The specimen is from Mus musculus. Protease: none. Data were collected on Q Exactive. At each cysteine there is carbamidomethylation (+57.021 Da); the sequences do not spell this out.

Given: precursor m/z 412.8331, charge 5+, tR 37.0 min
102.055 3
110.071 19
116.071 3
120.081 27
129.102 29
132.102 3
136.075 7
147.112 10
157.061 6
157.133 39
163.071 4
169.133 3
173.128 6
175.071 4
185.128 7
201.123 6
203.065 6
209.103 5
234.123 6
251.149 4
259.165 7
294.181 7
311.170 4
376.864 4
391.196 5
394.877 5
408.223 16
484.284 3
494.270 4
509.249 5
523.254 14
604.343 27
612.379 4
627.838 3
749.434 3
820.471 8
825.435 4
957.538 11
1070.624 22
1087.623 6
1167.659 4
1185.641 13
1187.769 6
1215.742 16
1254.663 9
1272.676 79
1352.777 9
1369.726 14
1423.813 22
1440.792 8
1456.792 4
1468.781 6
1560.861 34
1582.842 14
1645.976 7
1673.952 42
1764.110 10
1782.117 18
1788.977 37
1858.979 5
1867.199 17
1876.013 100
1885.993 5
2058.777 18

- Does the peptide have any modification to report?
  No modifications to list.

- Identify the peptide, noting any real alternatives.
  ALSDLHAHKLRVDPVNFK [99%]

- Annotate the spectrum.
  y16+ 1876.013
y14+ 1673.952
a2+ 157.133
y15+ 1788.977
y13+ 1560.861
y1-H2O+ 129.102
y5+ 604.343
Imm-F 120.081
y12+ 1423.813
Imm-H 110.071
y3+ 408.223
y1+ 147.112
y11+ 1352.777
b2+ 185.128
y2+ 294.181
y9+ 1087.623
LS internal 201.123
SD internal 203.065
LS-CO internal 173.128
y16-NH3+ 1858.979
y3-NH3+ 391.196
HA internal 209.103
b13+ 1456.792
LH internal 251.149
SD-CO internal 175.071
PVN internal 311.170
LRVD internal 484.284

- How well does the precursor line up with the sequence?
  The deviation from the calculated m/z of 412.8338 is -1.7 ppm.

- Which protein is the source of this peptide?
  Hemoglobin subunit alpha (Hba, P01942), residues 83 to 100; it is shared, with other genes numbering 6.

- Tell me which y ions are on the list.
  y1, y2, y3, y5, y9, y11, y12, y13, y14, y15 and y16.

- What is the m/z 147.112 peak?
  m/z 147.112 represents y1+, namely the last residue (K), charge 1+.